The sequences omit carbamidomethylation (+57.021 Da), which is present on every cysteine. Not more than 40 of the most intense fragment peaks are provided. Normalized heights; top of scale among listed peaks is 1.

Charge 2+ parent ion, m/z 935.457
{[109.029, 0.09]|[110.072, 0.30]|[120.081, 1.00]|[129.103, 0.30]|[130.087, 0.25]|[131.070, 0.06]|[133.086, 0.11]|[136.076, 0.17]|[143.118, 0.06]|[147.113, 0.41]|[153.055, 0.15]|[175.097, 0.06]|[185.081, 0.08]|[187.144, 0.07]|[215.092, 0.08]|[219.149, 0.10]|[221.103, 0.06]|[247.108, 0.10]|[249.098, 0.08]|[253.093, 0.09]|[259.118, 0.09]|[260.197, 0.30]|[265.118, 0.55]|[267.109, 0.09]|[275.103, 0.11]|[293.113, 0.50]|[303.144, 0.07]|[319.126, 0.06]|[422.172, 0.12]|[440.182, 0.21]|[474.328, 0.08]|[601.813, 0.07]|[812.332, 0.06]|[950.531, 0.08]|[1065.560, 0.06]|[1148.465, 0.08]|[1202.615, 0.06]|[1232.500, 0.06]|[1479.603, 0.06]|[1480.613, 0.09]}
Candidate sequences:
1. EYFVEHDGGNTFTILK, probability 99%
Mods: none; Theoretical neutral mass: 1868.8945 Da; Share of listed intensity explained: 78%; Bonds covered: 9 of 15; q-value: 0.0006; Source protein: RCG31930 (Mup4, A0A8I6A4R9); Taxon: Rattus norvegicus; Cleavage: one end was not made by the enzyme; Order not fixed by the main ion series: E1-Y2, V4-E5, G8-N10, T11-F12, T13-I14
Annotation:
| m/z | ion |
|---|---|
| 147.113 | y1 |
| 260.197 | y2 |
| 474.328 | y4 |
| 950.531 | y9 |
| 1065.560 | y10 |
| 1202.615 | y11 |
| 601.813 | y11++ |
| 293.113 | b2 |
| 440.182 | b3 |
| 1148.465 | b10 |
| 129.103 | y1-H2O |
| 130.087 | y1-NH3 |
| 275.103 | b2-H2O |
| 422.172 | b3-H2O |
| 1480.613 | b13-NH3 |
| 265.118 | a2 |
| 249.098 | internal EH-H2O |
| 253.093 | internal HD |
| 267.109 | internal EH |
| 110.072 | H immonium |
| 120.081 | F immonium |
| 136.076 | Y immonium |

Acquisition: organism=Rattus norvegicus. Experimental condition: method: nanoLC-MS/MS, data-dependent acquisition, label-free. Proteolysis: trypsin.